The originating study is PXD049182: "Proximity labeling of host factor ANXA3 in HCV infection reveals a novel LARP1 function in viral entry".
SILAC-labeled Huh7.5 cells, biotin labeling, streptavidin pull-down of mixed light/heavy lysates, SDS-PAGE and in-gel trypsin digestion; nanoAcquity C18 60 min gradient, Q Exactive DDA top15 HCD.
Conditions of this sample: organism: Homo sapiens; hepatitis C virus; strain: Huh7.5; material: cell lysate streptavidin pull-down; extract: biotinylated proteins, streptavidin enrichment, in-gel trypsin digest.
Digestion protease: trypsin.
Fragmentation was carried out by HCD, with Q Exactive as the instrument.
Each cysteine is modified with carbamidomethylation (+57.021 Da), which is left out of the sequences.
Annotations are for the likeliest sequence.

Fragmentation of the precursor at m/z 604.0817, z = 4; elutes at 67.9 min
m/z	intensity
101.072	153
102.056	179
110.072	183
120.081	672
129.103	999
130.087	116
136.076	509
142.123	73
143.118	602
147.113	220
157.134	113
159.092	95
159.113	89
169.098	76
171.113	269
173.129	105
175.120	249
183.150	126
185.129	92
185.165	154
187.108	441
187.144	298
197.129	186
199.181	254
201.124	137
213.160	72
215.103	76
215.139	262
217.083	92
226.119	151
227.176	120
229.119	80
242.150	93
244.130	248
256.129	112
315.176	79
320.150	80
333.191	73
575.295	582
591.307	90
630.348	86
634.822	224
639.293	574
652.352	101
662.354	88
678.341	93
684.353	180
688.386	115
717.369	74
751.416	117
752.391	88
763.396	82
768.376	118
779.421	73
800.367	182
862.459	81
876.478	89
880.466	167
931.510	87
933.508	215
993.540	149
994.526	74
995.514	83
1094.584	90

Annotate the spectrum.
120.081 → imm. F
136.076 → imm. Y
143.118 → a2
171.113 → b2
175.120 → y1
315.176 → y3-CH4SO
320.150 → y5 2+
575.295 → y5-CH4SO
591.307 → y10 2+
634.822 → y11 2+
639.293 → y5
662.354 → b6
684.353 → y12 2+
688.386 → y6-CH4SO
752.391 → y6
862.459 → b8
876.478 → y16 2+
880.466 → y7
931.510 → y8-CH4SO
933.508 → b9
995.514 → y8
1094.584 → y9

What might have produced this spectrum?
AVTDKFLSAIVSSVDKIPYGM(+15.99)R
Assignment confidence: probable

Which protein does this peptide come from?
Ras GTPase-activating-like protein IQGAP1 (IQGAP1, P46940, Homo sapiens), residues 1140 to 1161.

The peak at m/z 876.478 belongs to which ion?
That peak, m/z 876.478, is y16 2+: the last 16 residues (LSAIVSSVDKIPYGMR), charge 2+.

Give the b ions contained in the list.
b2, b6, b8 and b9.